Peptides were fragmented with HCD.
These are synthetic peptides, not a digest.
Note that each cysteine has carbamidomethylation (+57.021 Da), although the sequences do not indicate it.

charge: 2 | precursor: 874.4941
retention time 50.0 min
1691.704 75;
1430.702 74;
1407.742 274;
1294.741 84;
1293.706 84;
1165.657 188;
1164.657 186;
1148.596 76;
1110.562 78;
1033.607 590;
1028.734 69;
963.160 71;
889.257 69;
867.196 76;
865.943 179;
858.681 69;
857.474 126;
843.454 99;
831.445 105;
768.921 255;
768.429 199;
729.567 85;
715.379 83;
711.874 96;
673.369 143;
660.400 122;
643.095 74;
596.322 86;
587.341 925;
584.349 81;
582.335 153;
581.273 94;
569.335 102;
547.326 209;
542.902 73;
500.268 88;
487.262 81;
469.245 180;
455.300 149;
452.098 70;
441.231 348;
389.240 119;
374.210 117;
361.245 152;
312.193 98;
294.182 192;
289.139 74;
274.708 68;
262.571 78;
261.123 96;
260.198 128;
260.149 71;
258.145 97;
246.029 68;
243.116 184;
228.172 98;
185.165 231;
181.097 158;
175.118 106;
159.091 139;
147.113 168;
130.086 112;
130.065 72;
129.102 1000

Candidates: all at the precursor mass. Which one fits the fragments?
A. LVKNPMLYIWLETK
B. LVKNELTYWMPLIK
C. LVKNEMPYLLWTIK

Best fit: C

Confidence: 0.99
Identified fragments: y1-H2O at 129.10, y1-NH3 at 130.09, y1 at 147.11, immonium W at 159.09, a2 at 185.17, y2 at 260.20, y3 at 361.25, int PYL at 374.21, b4 at 455.30, y4 at 547.33, b5 at 584.35, y5 at 660.40, int PYLLW at 673.37, b6 at 715.38, y12^2 at 768.43, y8 at 1033.61, y9 at 1164.66, y9 isotope at 1165.66, y10 at 1293.71, y11 at 1407.74